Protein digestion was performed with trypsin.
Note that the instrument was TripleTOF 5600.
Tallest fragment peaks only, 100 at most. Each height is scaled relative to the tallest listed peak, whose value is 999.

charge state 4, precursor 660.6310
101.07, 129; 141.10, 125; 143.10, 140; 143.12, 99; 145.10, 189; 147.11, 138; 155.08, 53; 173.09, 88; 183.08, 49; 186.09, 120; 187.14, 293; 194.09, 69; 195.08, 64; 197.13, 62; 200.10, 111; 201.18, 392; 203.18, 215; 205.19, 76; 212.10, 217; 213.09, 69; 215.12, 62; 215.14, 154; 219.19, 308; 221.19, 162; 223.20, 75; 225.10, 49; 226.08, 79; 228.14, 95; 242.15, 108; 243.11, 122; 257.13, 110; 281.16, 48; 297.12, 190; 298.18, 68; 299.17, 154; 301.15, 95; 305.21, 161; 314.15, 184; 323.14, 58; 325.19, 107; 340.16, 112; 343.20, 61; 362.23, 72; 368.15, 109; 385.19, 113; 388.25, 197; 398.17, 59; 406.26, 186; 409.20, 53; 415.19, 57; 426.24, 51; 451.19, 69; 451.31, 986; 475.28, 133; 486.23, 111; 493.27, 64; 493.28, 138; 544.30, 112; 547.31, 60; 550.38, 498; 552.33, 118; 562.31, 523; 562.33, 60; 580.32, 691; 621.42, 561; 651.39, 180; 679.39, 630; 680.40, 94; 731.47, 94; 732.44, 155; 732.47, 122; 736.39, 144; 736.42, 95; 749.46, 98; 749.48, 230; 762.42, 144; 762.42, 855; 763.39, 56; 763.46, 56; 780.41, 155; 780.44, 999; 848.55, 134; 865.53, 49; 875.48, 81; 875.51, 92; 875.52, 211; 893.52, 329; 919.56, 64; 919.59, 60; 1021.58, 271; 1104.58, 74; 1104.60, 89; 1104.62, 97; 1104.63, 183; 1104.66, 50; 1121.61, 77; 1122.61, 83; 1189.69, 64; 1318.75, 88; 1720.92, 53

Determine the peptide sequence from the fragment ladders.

Taking the precursor at m/z 660.6310 with its charge of 4+, we get a neutral mass of 2638.495 Da.

y ladder, starting at 19.018 for water plus a proton, read from the C-terminus:
y1 451.31: +432.29 = K(+304.21)
y2 550.38: +99.07 = V
y3 621.42: +71.04 = A
y4 749.48: +128.06 = Q
y5 848.55: +99.07 = V
y6 919.59: +71.04 = A
y8 1104.66: +185.07 = a gap that may be A + N, or G + Q (this step gives no order)
Intact peptide (MH+) less the final y ion: 1534.84 = a gap (residues unknown)

b series read N-terminus first; origin at a proton (1.007):
b1 406.26: +405.25 = T with the terminal +304.21
b2 493.28: +87.02 = S
b3 580.32: +87.04 = S
b4 679.39: +99.07 = V
b5 780.44: +101.05 = T
b6 893.52: +113.08 = L/I
b7 1021.58: +128.06 = Q
b8 1122.61: +101.03 = T
b(n) 1720.92: +598.31 = a gap (residues unknown)

Between the cleavages of b 1122.61 and y 1104.66, by the precursor mass: 413.24 = a gap (residues unknown)

These steps get as far as [iTRAQ8plex]-TSSVTLQT{413.24}{185.07}AVQAVK[iTRAQ8plex], leaving the gaps open. Each L may be isoleucine.

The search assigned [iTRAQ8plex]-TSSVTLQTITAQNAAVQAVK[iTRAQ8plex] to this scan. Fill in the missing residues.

413.24 Da is ITAQ, whose residues add up to 413.227.
185.07 Da is NA, whose residues add up to 185.080.
Calculated mass 2638.512 Da; observed 2638.495 Da.

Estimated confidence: 0.99
Identified fragments:
101.07,Imm-Q
145.10,int. TA-CO
155.08,int. TA-H2O
173.09,int. TA
186.09,int. NA
187.14,int. TL-CO
197.13,int. TL-H2O
200.10,int. AQ
215.14,int. TL
242.15,int. LQ
243.11,int. QN
257.13,int. NAA
299.17,int. AVQ
301.15,int. TAQ
305.21,cleaved tag
314.15,int. AQN
406.26,b1
415.19,int. TAQN
451.31,y1
475.28,b2-H2O
493.28,b2
550.38,y2
552.33,a3
562.31,b3-H2O
580.32,b3
621.42,y3
651.39,a4
679.39,b4
731.47,y4-H2O
732.44,y4-NH3
749.48,y4
762.42,b5-H2O
780.44,b5
848.55,y5
875.51,b6-H2O
893.52,b6
919.59,y6
1021.58,b7
1104.62,b8-H2O
1104.66,y8
1122.61,b8
1318.75,b10-H2O
1720.92,b14